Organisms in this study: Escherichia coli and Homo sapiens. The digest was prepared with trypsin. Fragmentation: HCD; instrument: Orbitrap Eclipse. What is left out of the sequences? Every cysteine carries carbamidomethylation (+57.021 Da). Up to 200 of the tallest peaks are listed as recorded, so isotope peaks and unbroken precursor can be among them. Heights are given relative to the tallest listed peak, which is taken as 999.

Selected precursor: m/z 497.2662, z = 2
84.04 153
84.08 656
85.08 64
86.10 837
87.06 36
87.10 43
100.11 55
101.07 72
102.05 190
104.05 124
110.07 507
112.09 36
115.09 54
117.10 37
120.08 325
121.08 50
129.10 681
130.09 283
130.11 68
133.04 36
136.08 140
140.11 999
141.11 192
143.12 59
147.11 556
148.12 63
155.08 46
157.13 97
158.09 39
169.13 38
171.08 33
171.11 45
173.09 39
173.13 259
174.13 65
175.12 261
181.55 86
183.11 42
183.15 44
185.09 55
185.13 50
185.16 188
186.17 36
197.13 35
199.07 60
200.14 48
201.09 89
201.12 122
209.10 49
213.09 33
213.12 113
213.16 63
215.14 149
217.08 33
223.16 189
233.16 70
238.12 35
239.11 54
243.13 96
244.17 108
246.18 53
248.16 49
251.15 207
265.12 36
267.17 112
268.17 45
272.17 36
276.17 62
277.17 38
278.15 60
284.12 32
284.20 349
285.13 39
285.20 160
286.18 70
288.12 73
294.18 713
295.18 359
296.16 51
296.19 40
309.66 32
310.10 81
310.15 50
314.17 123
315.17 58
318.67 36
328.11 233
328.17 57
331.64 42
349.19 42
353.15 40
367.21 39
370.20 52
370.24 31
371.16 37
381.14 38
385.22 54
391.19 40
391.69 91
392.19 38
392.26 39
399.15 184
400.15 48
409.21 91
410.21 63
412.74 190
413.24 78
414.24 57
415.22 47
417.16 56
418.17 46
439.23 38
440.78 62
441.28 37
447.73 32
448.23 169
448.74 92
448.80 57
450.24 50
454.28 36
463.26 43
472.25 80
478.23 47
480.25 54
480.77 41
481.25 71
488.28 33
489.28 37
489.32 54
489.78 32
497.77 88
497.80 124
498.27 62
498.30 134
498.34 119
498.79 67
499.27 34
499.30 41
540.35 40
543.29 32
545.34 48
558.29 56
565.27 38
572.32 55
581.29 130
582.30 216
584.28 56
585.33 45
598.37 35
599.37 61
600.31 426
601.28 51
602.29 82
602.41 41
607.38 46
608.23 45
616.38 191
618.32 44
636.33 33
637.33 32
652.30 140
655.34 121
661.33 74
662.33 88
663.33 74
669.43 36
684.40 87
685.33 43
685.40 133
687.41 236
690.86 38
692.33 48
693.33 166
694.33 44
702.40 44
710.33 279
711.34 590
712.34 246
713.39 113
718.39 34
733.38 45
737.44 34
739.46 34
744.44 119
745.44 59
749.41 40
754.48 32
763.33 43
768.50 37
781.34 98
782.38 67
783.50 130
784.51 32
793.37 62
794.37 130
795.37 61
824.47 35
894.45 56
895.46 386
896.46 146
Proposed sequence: VK(+56.03)ETADFK
Assignment confidence: fairly confident, 90%
Calculated monoisotopic mass: 992.5179 Da; Mass error: -0.0 ppm; Cleavages seen: 7 of 7; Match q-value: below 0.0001; Measured neutral mass: 992.518 Da
Peak assignments: 147.11 [y1 +K], 294.18 [y2 +F], 409.21 [y3 +D], 480.25 [y4 +A], 581.29 [y5 +T], 710.33 [y6 +E], 894.45 [y7 +K(+56.03)], 447.73 [y7++], 284.20 [b2 +VK(+56.03)], 129.10 [y1-H2O], 130.09 [y1-NH3], 276.17 [y2-H2O], 692.33 [y6-H2O], 267.17 [b2-NH3], 84.04 [immonium E-H2O], 84.08 [immonium K-NH3], 102.05 [immonium E], 120.08 [immonium F], 85.08 [immonium K-NH3 iso1], 121.08 [immonium F iso1], 130.11 [y1-H2O iso1], 148.12 [y1 iso1], 268.17 [b2-NH3 iso1], 285.20 [b2 iso1]